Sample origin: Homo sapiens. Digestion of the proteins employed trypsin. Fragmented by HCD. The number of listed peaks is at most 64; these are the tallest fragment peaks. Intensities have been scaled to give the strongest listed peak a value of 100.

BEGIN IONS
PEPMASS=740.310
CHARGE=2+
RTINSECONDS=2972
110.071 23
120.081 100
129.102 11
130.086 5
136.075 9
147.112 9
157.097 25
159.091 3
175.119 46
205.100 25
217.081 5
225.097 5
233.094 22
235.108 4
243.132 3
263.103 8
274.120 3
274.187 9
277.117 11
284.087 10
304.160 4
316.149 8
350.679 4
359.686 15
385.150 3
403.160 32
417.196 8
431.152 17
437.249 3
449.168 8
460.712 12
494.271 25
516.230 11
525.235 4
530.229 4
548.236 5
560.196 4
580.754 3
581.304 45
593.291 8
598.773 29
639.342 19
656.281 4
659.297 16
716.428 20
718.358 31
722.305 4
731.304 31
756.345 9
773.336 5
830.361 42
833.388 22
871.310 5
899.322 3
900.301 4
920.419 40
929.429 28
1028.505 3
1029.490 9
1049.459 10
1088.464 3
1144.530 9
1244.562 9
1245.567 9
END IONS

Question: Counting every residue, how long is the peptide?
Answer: It has 13 residues.

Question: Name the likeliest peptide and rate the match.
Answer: [Gln->pyro-Glu]-QGDFESDHSGYVR
Assignment confidence: confident

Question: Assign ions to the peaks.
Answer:
- 110.07: imm. H
- 120.08: imm. F
- 136.08: imm. Y
- 175.12: y1
- 217.08: int. ES
- 225.10: int. HS
- 235.11: int. DF-CO
- 263.10: int. DF
- 274.19: y2
- 277.12: int. FE
- 284.09: b3
- 350.68: y6-H2O++
- 359.69: y6++
- 403.16: a4
- 417.20: y7++
- 431.15: b4
- 437.25: y3
- 460.71: y8++
- 494.27: y4
- 516.23: y9-H2O++
- 525.24: y9++
- 560.20: b5
- 581.30: y5
- 598.77: y10++
- 656.28: y11++
- 718.36: y6
- 731.30: prec-H2O++
- 833.39: y7
- 899.32: b8
- 920.42: y8
- 1049.46: y9
Further peaks fit a co-eluting peptide: TMTDVVGNPEEER (2+, m/z 738.84): b2 233.09, y2 304.16, b4 449.17, b5 548.24, y5 659.30, y6 773.34, y7 830.36, y8 929.43